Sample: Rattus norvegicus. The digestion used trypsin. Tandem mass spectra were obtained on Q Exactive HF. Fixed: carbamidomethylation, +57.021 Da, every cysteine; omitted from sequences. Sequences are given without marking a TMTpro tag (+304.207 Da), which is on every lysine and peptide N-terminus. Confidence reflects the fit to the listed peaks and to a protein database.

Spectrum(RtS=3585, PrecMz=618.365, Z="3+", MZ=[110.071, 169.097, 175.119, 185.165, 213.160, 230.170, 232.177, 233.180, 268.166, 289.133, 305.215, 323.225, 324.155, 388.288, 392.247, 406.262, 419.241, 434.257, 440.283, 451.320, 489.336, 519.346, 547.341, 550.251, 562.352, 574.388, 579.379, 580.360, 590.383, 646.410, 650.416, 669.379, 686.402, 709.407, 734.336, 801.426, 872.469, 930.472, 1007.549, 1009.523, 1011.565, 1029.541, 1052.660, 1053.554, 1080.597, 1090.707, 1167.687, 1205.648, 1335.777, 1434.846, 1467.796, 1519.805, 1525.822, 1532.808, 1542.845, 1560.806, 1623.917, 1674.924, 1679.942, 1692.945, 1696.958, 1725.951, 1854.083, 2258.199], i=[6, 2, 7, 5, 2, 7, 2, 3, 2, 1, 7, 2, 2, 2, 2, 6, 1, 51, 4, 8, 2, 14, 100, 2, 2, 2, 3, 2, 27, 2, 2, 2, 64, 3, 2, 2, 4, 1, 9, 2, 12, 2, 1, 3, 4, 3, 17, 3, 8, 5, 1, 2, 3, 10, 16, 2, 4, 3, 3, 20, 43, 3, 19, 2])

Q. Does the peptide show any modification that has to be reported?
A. None to report.

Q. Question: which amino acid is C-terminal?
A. Arginine, R.

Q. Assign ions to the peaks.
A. y1 +R at 175.119, y3 +IM at 419.241, y6 +PAV at 686.402, y7 +D at 801.426, y8 +E at 930.472, y9 +V at 1029.541, b1 +S at 392.247, b4 +KVE at 1052.660, b5 +D at 1167.687, b7 +PA at 1335.777, b8 +V at 1434.846, y2-NH3 at 289.133, y6-NH3 at 669.379, b8-NH3++ at 709.407, int. PAV at 268.166, whole tag at 305.215

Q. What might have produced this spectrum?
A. SKVEDPAVIMR
Match probability: 99%
Also possible: none found

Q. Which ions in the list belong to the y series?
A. y1, y3, y6, y7, y8 and y9.